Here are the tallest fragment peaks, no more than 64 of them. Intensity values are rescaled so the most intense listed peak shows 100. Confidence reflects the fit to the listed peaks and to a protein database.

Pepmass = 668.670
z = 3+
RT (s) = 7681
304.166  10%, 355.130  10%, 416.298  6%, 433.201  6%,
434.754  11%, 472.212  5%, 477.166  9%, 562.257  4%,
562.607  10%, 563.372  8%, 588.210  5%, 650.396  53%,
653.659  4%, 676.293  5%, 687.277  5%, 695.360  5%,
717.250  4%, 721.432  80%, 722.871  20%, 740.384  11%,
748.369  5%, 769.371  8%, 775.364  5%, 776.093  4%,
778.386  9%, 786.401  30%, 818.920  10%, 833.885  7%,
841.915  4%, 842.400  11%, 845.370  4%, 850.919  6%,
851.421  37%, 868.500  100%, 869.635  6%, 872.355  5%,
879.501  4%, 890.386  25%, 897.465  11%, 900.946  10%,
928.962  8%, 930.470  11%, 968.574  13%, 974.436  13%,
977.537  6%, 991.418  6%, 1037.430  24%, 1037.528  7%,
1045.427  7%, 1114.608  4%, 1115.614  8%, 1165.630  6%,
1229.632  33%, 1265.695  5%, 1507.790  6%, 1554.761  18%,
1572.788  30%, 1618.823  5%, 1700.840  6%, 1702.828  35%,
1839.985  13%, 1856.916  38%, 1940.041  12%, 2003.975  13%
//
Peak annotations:
y3 +IRK: 416.298
y4 +F: 563.372
y5 +S: 650.396
y6 +A: 721.432
y7 +F: 868.500
y7²⁺: 434.754
y9 +M[+15.9949]V: 1114.608
y10 +D: 1229.632
y13²⁺ +QDV: 786.401
y14 +E: 1700.840
y14²⁺: 850.919
y16 +GV: 1856.916
y16²⁺: 928.962
b3 +FGV: 304.166
b4 +E: 433.201
b6 +QD: 676.293
b7 +V: 775.364
b8 +D: 890.386
b9 +M[+15.9949]: 1037.430
y10-CH4SO: 1165.630
y13-CH4SO: 1507.790
y13-NH3: 1554.761
y14-CH4SO²⁺: 818.920
y14-H2O²⁺: 841.915
y14-NH3²⁺: 842.400
parent: 2003.975
int. DVDM[+15.9949]: 477.166
Call: FGVEQDVDM[+15.9949]VFASFIRK 0.99
Modified residues: oxidation on M9 | Elemental formula: C91H138N22O27S | Calculated monoisotopic mass: 2002.9822 Da | Intensity explained: 60% | Source protein: Pyruvate kinase PKM (PKM, P14618) | Residues: 231-247 | Organism: Homo sapiens

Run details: Material from Homo sapiens was analysed. Experimental condition: material: esophageal biopsy. For digestion, trypsin was used. Instrument = timsTOF Pro 2.